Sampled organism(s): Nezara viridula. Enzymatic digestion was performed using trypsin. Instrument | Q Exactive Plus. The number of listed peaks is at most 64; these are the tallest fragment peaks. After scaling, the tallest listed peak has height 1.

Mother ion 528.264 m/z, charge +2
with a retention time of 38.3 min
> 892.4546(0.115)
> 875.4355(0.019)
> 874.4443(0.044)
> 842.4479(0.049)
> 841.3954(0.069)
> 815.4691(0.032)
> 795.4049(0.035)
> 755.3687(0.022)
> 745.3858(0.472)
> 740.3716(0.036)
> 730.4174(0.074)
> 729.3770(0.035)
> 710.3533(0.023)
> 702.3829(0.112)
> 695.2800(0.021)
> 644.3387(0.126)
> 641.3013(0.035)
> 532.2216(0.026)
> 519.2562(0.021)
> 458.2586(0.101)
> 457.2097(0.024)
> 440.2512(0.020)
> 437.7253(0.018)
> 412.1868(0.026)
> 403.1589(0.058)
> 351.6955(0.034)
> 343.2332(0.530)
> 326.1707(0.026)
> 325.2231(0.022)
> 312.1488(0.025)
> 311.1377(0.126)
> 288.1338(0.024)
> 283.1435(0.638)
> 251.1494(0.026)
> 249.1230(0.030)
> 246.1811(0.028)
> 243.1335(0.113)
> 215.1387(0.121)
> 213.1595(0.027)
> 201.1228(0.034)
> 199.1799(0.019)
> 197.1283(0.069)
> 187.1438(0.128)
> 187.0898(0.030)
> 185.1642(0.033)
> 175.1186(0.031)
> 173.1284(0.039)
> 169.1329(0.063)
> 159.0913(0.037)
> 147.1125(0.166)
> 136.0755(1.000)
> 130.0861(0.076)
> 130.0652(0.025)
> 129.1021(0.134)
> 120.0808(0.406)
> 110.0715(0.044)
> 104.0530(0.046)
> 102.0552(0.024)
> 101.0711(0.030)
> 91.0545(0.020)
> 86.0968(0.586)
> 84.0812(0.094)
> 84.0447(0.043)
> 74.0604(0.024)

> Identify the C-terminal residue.
The residue is lysine (K).

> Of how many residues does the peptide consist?
8 residues long.

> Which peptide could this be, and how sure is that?
YFTWDPVK
Confidence: 99%

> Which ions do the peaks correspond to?
imm T 74.0604
imm K-NH3 84.0812
imm F 120.0808
y1-H2O 129.1021
y1-NH3 130.0861
imm Y 136.0755
y1 147.1125
imm W 159.0913
internal-PV-CO 169.1329
internal-PV 197.1283
y2 246.1811
internal-FT 249.1230
a2 283.1435
internal-TW 288.1338
b2 311.1377
y3-H2O 325.2231
y3 343.2332
internal-TWD 403.1589
b3 412.1868
y7-H2O 2+ 437.7253
y4-H2O 440.2512
y4 458.2586
precursor-H2O 2+ 519.2562
y5 644.3387
b5-H2O 695.2800
y6 745.3858
y7-H2O 874.4443
y7-NH3 875.4355
y7 892.4546

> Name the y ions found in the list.
y1, y2, y3, y4, y5, y6 and y7.